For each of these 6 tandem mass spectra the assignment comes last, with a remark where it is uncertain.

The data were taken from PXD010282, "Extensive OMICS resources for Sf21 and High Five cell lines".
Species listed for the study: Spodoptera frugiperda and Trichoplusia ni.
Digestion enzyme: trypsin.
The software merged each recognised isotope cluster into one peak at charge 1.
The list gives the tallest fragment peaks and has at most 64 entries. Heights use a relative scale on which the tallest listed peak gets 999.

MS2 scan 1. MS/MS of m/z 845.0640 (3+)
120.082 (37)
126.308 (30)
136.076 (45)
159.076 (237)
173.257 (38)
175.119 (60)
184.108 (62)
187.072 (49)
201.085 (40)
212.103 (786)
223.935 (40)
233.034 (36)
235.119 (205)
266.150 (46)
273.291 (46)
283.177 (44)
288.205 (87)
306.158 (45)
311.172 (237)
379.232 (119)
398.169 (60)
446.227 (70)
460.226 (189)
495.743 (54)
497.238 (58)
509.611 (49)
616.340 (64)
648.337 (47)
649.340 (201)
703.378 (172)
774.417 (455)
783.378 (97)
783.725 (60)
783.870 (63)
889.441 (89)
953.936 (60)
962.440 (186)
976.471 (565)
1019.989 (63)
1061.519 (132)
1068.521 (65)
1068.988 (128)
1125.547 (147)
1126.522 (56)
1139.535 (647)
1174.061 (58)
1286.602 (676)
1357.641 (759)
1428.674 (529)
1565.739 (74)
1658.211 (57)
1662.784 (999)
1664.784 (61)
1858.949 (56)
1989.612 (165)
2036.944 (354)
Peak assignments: 120.082 = immonium F, 136.076 = immonium Y, 159.076 = a2, 175.119 = y1, 184.108 = int PN-CO, 187.072 = b2, 212.103 = int PN, 235.119 = int PH, 288.205 = y2, 306.158 = int PHA, 311.172 = int PNV, 398.169 = b4, 497.238 = b5, 616.340 = y5, 703.378 = y6, 774.417 = y7, 783.378 = y14^2, 889.441 = y8, 953.936 = y17-NH3^2, 962.440 = y17^2, 976.471 = y9, 1068.521 = y19^2, 1125.547 = y20^2, 1139.535 = y10, 1174.061 = y21^2, 1286.602 = y11, 1357.641 = y12, 1428.674 = y13, 1565.739 = y14, 1662.784 = y15, 2036.944 = y18
Leading candidate: DAPNVLC[+57.0215]TPHAAFYSDASAQELR (confidence 99%)
Modified residues: carbamidomethylation on C7; Elemental formula: C109H165N31O37S; Theoretical neutral mass: 2532.1703 Da; Bond coverage: 18 of 22; Residues whose order the peaks leave open: D1-A2, C7-T8, A19-E21

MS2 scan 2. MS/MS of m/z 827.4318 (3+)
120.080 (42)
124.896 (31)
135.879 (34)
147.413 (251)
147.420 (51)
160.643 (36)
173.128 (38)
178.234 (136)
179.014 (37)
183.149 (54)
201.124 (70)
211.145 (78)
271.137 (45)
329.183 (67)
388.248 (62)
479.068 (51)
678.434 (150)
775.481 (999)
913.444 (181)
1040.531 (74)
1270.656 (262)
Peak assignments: 120.080 = immonium F, 173.128 = a2, 183.149 = int PL-CO, 201.124 = b2, 211.145 = int PL, 329.183 = b3, 388.248 = y7^2, 678.434 = y6, 775.481 = y7
Leading candidate: TVQFPNSAITMAMGQQPPPPLVR (confidence 60%)

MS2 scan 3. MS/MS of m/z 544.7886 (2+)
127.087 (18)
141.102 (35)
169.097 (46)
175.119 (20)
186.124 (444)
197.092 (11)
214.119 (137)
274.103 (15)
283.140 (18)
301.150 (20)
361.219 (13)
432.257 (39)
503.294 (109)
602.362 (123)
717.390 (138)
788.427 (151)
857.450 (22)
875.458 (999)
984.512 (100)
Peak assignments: 175.119 = y1, 186.124 = a2, 197.092 = b2-NH3, 214.119 = b2, 274.103 = int SAD, 283.140 = b3-H2O, 301.150 = b3, 361.219 = y3, 432.257 = y4, 503.294 = y5, 602.362 = y6, 717.390 = y7, 788.427 = y8, 857.450 = y9-H2O, 875.458 = y9
Leading candidate: NVSADVAASVR (confidence 99%)
Modified residues: none; Elemental formula: C44H77N15O17; Theoretical neutral mass: 1087.5622 Da; Bond coverage: 8 of 10; From protein: Triosephosphate isomerase (LOC113493924, A0A7E5VHI3); Taxon: Trichoplusia ni; Residues whose order the peaks leave open: N1-V2, S9-V10

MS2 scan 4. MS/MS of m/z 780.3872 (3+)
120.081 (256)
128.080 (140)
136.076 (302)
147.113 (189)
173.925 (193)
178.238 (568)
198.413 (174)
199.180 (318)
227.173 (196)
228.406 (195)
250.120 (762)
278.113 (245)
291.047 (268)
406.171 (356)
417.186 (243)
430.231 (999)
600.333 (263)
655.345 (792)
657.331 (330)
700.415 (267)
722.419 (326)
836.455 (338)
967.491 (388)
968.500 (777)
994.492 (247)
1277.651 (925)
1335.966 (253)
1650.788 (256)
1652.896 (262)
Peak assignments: 136.076 = immonium Y, 147.113 = y1, 250.120 = a2, 278.113 = b2, 406.171 = b3, 722.419 = y6, 836.455 = y7, 967.491 = y17^2, 1277.651 = y11
Leading candidate: NYQPPEGYIPNMVNPLLDHK (confidence 90%)
Modified residues: none; Elemental formula: C106H159N27O31S; Theoretical neutral mass: 2338.1416 Da; Bond coverage: 6 of 19; From protein: Putative tRNA (cytidine(32)/guanosine(34)-2'-O)-methyltransferase (LOC113498853, A0A7E5W2E9); Taxon: Trichoplusia ni; Residues whose order the peaks leave open: N1-Y2, P4-I9, P10-V13, P15-H19

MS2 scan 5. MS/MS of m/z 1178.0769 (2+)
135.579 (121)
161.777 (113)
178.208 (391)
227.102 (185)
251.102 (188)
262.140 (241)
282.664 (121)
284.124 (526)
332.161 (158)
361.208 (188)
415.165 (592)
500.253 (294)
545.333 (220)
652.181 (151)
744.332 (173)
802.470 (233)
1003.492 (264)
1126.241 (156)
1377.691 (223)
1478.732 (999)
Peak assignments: 227.102 = int PE, 251.102 = b2, 262.140 = y2, 284.124 = int PEG, 332.161 = b3-H2O, 361.208 = y3, 415.165 = int PEGM, 545.333 = y5, 802.470 = y8, 1003.492 = y19^2, 1377.691 = y13, 1478.732 = y14
Leading candidate: YSVPEGMITDESMLSGIALVDK (confidence 90%)
Modified residues: none; Elemental formula: C102H167N23O36S2; Theoretical neutral mass: 2354.1386 Da; Bond coverage: 8 of 21; From protein: Sister chromatid cohesion protein DCC1 (LOC113494265, A0A7E5VJ17); Taxon: Trichoplusia ni; Residues whose order the peaks leave open: Y1-S2, P4-I8, D10-L14, S15-I17, A18-L19, D21-K22

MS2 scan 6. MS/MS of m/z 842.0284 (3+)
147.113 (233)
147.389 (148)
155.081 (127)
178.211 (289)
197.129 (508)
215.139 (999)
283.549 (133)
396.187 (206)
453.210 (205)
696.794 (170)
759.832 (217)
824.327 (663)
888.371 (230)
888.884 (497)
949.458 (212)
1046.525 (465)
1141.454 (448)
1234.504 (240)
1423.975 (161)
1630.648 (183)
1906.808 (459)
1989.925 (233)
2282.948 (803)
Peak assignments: 147.113 = y1, 215.139 = a2, 396.187 = b5-H2O, 453.210 = b6-H2O, 759.832 = y13^2, 888.371 = y15^2, 1141.454 = y21^2, 1234.504 = y10, 1906.808 = y16
Leading candidate: ELGGGGFMEQAGRPYC[+57.0215]SAC[+57.0215]YADK (confidence 90%)
Modified residues: carbamidomethylation on C16 and carbamidomethylation on C19; Elemental formula: C106H158N30O36S3; Theoretical neutral mass: 2523.0617 Da; Bond coverage: 6 of 22; Residues whose order the peaks leave open: E1-L2, G3-F7, E9-Q10, A11-R13, P14-D22